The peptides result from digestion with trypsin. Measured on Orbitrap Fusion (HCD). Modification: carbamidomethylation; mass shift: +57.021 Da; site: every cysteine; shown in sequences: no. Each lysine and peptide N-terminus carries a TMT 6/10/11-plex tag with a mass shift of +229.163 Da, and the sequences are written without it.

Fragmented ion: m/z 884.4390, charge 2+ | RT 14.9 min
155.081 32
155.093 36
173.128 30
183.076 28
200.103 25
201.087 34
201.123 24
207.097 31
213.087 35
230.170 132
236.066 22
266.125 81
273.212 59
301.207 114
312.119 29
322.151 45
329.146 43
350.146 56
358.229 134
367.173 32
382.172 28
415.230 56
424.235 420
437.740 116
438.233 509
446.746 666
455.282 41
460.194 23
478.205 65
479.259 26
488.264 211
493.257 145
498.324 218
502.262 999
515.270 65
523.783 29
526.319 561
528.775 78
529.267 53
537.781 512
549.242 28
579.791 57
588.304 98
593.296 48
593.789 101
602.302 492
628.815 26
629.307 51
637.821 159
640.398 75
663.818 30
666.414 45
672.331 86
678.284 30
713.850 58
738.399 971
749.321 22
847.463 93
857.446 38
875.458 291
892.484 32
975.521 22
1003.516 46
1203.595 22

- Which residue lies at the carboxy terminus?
  It is serine (S).

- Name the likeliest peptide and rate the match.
  AGPAPDHQAEASTVTS
Assignment confidence: 0.99

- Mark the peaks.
  internal GP: 155.081
internal TV-CO: 173.128
internal AE-H2O: 183.076
internal QA: 200.103
internal AE: 201.087
internal TV: 201.123
y2: 207.097
internal PD: 213.087
cleaved tag: 230.170
internal HQ: 266.125
a1: 273.212
b1: 301.207
internal QAE: 329.146
internal PDH: 350.146
b2: 358.229
b3: 455.282
internal PDHQ: 478.205
b8-H2O++: 493.257
a4: 498.324
b8++: 502.262
b4: 526.319
b9-H2O++: 528.775
b9-NH3++: 529.267
b9++: 537.781
internal PDHQA: 549.242
b10-H2O++: 593.296
b10-NH3++: 593.789
b10++: 602.302
b11-H2O++: 628.815
b11-NH3++: 629.307
b11++: 637.821
b12-H2O++: 672.331
internal PDHQAE: 678.284
b6: 738.399
a7: 847.463
b7-H2O: 857.446
b7: 875.458
a8: 975.521
b8: 1003.516
b10: 1203.595

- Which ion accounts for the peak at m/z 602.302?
  m/z 602.302 is identified as b10++, representing the first 10 residues (AGPAPDHQAE), charge 2+.

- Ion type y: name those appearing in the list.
  y2.